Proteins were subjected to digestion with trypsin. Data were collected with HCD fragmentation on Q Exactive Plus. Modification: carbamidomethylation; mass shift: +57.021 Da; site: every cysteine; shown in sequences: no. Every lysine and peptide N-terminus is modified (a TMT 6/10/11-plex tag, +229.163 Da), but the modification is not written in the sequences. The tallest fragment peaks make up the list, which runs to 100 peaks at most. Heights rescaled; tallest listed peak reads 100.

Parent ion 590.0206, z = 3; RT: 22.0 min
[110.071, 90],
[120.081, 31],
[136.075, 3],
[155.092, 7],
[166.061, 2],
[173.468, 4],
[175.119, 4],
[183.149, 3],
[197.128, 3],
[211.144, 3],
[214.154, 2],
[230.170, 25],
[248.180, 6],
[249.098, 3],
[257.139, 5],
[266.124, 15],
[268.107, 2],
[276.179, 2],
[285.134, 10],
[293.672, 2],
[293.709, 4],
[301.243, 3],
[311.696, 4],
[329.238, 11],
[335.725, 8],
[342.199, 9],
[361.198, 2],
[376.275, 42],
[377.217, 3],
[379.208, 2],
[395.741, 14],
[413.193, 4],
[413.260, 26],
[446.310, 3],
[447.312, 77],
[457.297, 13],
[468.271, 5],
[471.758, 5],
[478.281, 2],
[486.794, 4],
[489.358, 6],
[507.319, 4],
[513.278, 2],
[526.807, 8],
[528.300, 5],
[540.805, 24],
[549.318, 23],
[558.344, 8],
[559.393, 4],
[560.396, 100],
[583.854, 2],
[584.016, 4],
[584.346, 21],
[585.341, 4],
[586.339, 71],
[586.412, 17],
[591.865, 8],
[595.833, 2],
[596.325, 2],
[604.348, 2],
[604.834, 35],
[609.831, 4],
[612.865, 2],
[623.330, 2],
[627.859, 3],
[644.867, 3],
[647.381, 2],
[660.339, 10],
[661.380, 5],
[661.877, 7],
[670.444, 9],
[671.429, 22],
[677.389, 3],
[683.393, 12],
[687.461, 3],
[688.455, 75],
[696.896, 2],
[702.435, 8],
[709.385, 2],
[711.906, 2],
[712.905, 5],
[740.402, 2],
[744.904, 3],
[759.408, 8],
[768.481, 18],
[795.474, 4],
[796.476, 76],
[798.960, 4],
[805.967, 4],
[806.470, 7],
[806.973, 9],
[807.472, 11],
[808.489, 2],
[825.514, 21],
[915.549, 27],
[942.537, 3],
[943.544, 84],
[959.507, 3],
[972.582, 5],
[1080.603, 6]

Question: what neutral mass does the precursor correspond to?
The neutral mass is 1767.040 Da, from (m/z − 1.00728) × 3.

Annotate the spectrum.
* 376.28 = y1 +K
* 447.31 = y2 +A
* 560.40 = y3 +L
* 688.46 = y4 +Q
* 825.51 = y5 +H
* 413.26 = y5²⁺
* 972.58 = y6 +F
* 486.79 = y6²⁺
* 591.87 = y8²⁺ +PL
* 329.24 = b1 +V
* 457.30 = b2 +Q
* 586.34 = b3 +E
* 683.39 = b4 +P
* 796.48 = b5 +L
* 943.54 = b6 +F
* 1080.60 = b7 +H
* 540.81 = b7²⁺
* 604.83 = b8²⁺ +Q
* 661.38 = b9²⁺ +L
* 696.90 = b10²⁺ +A
* 670.44 = y4-H2O
* 671.43 = y4-NH3
* 808.49 = y5-NH3
* 478.28 = y6-NH3²⁺
* 647.38 = y9-H2O²⁺
* 711.91 = y10-NH3²⁺
* 595.83 = b8-H2O²⁺
* 596.33 = b8-NH3²⁺
* 301.24 = a1
* 558.34 = a3
* 768.48 = a5
* 915.55 = a6
* 584.02 = p-H2O³⁺
* 584.35 = p-NH3³⁺
* 183.15 = internal PL-CO
* 211.14 = internal PL
* 257.14 = internal FH-CO
* 266.12 = internal HQ
* 285.13 = internal FH
* 379.21 = internal HQL
* 413.19 = internal FHQ
* 623.33 = internal PLFHQ
* 110.07 = immonium H
* 120.08 = immonium F
* 230.17 = cleaved tag
* 661.88 = b9²⁺ 13C

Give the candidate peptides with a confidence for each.
- VQEPLFHQLAK 99%

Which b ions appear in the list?
b1, b2, b3, b4, b5, b6, b7, b8, b9 and b10.

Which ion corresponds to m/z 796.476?
For m/z 796.476, the assignment is b5: the first 5 residues (VQEPL), charge 1+.

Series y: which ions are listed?
y1, y2, y3, y4, y5, y6 and y8.